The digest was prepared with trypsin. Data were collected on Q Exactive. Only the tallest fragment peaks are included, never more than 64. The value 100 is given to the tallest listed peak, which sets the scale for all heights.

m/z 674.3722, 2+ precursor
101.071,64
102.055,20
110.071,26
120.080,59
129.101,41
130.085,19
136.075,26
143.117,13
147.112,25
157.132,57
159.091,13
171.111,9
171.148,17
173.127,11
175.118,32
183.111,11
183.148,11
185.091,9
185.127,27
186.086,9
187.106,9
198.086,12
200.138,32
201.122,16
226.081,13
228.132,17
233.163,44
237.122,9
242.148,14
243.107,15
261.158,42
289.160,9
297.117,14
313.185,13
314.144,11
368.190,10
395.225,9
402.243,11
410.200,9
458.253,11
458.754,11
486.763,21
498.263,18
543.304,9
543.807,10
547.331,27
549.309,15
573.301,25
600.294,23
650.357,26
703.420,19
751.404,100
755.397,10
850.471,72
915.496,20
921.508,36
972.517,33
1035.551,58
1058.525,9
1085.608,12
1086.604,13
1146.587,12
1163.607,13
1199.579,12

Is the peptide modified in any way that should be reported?
No.

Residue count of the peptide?
The peptide is 12 residues long.

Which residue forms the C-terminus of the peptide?
Arginine, R.

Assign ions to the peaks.
Q immonium 101.071, F immonium 120.080, internal AV-CO 143.117, a2 157.132, internal AV 171.111, internal VT-CO 173.127, y1 175.118, internal VT-H2O 183.111, b2 185.127, internal NA 186.086, internal LN-CO 200.138, internal VT 201.122, internal LN 228.132, internal FL-CO 233.163, internal LQ 242.148, internal QN 243.107, internal FL 261.158, y2 289.160, b3 313.185, internal QNA 314.144, y3 402.243, b4-NH3 410.200, b5 498.263, y4 549.309, y10-H2O²⁺ 573.301, y5 650.357, y6 751.404, y7 850.471, y8 921.508, y9 1035.551, y10-NH3 1146.587, y10 1163.607

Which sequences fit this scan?
1. ALQNAVTTFLNR	very high, 99%